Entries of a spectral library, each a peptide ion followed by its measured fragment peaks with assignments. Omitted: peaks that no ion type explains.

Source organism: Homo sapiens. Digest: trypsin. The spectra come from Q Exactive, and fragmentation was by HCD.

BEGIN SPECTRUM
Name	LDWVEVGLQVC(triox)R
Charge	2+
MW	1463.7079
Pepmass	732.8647
m/z|Height|Ion
159.093|88|imm W
175.120|100|y1+
201.124|5|a2+
229.119|5|b2+
302.115|12|DW internal
326.115|45|y2+
415.200|12|b3+
425.184|22|y3+
535.232|7|y4-H2O+
536.219|13|y4-NH3+
723.346|7|y6+
END SPECTRUM
Posterior probability: 90%

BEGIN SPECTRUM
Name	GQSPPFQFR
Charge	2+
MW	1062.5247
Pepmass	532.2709
m/z|Height|Ion
84.045|26|imm Q-NH3
101.072|13|imm Q
120.081|39|imm F
157.097|32|SP-CO internal
158.092|14|a2+
167.082|12|SP-H2O internal
169.061|62|b2-NH3+
175.120|28|y1+
185.092|15|SP internal
186.088|65|b2+
217.134|9|PF-CO internal
245.128|4|PF internal
255.109|4|b3-H2O+
256.092|9|b3-NH3+
273.120|14|b3+
276.134|7|FQ internal
322.188|10|y2+
347.688|34|y5++
373.187|11|PFQ internal
396.214|55|y6++
430.723|4|y7-H2O++
450.247|9|y3+
470.241|3|PPFQ internal
597.315|24|y4+
677.346|4|y5-NH3+
694.367|100|y5+
774.391|8|y6-NH3+
791.420|48|y6+
878.451|33|y7+
END SPECTRUM
Posterior probability: 99%

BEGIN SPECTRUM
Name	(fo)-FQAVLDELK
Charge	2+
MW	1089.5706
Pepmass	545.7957
m/z|Height|Ion
84.046|44|imm E-H2O
84.082|28|imm K-NH3
86.098|29|imm L/I
101.072|30|imm Q
120.082|69|imm F
129.103|12|y1-H2O+
130.087|28|y1-NH3+
147.113|51|y1+
148.076|50|a1+
176.072|57|b1+
229.121|26|LD internal
245.077|15|DE internal
260.198|36|y2+
276.137|12|a2+
286.121|26|b2-H2O+
304.130|100|b2+
358.165|33|LDE internal
371.231|14|y3-H2O+
375.170|42|b3+
504.269|41|y4+
617.351|35|y5+
716.424|35|y6+
787.458|12|y7+
END SPECTRUM
Posterior probability: 90%